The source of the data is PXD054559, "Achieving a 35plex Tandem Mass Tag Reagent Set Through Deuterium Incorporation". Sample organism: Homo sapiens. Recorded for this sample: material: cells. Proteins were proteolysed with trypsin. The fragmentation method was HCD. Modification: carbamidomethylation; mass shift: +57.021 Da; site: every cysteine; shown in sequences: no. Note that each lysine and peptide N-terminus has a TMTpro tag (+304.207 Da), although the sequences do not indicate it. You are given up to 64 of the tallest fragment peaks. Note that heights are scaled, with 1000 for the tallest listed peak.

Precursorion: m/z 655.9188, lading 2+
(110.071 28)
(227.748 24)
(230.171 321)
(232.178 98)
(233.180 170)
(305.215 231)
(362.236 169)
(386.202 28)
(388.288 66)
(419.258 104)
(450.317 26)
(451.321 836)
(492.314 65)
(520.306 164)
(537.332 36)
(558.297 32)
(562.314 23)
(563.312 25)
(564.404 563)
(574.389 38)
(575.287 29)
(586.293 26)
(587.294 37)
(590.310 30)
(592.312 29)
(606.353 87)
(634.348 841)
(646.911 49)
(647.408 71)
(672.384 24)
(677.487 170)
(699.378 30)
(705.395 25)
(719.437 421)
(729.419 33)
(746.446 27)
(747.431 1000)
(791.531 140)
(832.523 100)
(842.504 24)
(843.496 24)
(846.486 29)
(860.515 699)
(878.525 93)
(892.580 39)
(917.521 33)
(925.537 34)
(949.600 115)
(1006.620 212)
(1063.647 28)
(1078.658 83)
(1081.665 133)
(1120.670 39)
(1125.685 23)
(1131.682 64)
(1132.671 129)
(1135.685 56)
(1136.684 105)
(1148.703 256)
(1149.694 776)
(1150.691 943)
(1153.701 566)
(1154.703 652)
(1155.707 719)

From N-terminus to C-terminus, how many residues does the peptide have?
Peptide length = 7 residues.

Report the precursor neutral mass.
(m/z − 1.00728) × 2 = 1309.823 Da.

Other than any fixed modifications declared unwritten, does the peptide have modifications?
None to report.

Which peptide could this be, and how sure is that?
GGTNIIK - 0.99

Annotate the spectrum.
747.431 b(5), 634.348 b(4), 451.321 y(1), 860.515 b(6), 564.404 y(2), 719.437 a(5), 305.215 intact tag, 677.487 y(3), 362.236 b(1), 520.306 b(3), 791.531 y(4), 949.600 y(6), 419.258 b(2), 832.523 a(6), 606.353 a(4), 647.408 precursor-NH3++, 492.314 a(3), 646.911 precursor-H2O++, 892.580 y(5), 729.419 b(5)-H2O, 386.202 GTNI internal, 843.496 b(6)-NH3, 842.504 b(6)-H2O

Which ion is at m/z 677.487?
Ion: y(3). m/z: 677.487. Corresponds to the last 3 residues (IIK), charge 1+.

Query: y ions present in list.
y1, y2, y3, y4, y5 and y6.

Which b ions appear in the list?
b1, b2, b3, b4, b5 and b6.